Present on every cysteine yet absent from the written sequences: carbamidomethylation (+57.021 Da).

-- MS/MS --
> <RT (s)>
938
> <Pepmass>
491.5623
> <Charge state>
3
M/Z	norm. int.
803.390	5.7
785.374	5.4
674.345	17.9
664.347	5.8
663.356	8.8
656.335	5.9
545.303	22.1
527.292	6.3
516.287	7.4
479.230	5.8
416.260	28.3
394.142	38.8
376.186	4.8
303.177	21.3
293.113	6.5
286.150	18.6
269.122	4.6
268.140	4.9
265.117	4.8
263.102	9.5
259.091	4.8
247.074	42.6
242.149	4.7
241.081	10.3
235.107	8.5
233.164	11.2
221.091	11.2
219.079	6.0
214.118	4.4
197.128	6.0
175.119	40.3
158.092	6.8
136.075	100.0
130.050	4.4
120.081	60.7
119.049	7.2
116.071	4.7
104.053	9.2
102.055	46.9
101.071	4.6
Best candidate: MDFIYEEELQR - firm
Explained intensity: 86%
Backbone bonds with an ion: 8 of 10
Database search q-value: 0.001
Residues the ladder does not order: M1-D2, I4-Y5
What each peak is:
  101.07 imm Q
  102.06 imm E
  104.05 imm M
  120.08 imm F
  136.08 imm Y
  158.09 y1-NH3
  175.12 y1
  219.08 a2
  235.11 internal DF-CO
  241.08 internal EE-H2O
  242.15 internal LQ
  247.07 b2
  259.09 internal EE
  263.10 internal DF
  265.12 internal YE-CO
  286.15 y2-NH3
  293.11 internal YE
  303.18 y2
  376.19 internal DFI
  394.14 b3
  416.26 y3
  527.29 y4-H2O
  545.30 y4
  656.34 y5-H2O
  674.35 y5
  785.37 y6-H2O
  803.39 y6

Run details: Digestion enzyme: trypsin. Acquired on Q Exactive.